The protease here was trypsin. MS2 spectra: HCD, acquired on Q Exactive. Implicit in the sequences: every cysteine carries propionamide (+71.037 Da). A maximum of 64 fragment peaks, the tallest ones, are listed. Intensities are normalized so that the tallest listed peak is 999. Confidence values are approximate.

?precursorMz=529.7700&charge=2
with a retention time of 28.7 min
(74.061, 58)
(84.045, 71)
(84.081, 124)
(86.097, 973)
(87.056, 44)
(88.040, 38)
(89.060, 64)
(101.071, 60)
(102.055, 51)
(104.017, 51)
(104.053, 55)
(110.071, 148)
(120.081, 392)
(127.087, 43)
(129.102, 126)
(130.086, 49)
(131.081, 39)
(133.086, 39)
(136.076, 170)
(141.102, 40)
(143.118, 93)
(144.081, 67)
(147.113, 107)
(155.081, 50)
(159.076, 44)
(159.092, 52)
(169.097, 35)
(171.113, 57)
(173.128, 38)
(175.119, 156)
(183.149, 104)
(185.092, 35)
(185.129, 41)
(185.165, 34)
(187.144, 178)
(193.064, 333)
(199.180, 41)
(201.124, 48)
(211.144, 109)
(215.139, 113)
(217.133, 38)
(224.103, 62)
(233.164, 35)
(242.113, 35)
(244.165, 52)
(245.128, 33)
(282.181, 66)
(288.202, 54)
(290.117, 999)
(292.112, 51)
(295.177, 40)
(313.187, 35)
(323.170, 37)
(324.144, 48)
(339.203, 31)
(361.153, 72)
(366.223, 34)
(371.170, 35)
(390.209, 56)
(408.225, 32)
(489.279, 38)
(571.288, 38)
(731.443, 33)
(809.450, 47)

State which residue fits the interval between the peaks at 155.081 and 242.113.
The spacing of 87.032 matches serine (S), whose residue mass is 87.032.

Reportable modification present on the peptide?
Negative.

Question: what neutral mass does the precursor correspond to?
Subtract 1.00728 from the m/z and multiply the result by 2: 1057.525 Da.

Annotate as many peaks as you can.
| m/z | ion |
|---|---|
| 86.10 | imm(L/I) |
| 120.08 | imm(F) |
| 127.09 | a2 |
| 141.10 | internal-AP-CO |
| 155.08 | b2 |
| 169.10 | internal-AP |
| 183.15 | internal-PL-CO |
| 185.09 | internal-PS |
| 185.13 | internal-LA |
| 193.06 | y1 |
| 211.14 | internal-PL |
| 217.13 | internal-FP-CO |
| 224.10 | b3-H2O |
| 242.11 | b3 |
| 245.13 | internal-FP |
| 282.18 | internal-PLA |
| 290.12 | y2 |
| 323.17 | b4-H2O |
| 361.15 | y3 |
| 571.29 | y5 |

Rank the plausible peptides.
GPSVFPLAPC, 0.99

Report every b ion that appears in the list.
b2 and b3.

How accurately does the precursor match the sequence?
The error is -1.1 ppm relative to the theoretical m/z of 529.7706.

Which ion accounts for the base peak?
The signal at m/z 290.117 corresponds to y2, namely the last 2 residues (PC), charge 1+.

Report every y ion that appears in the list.
y1, y2, y3 and y5.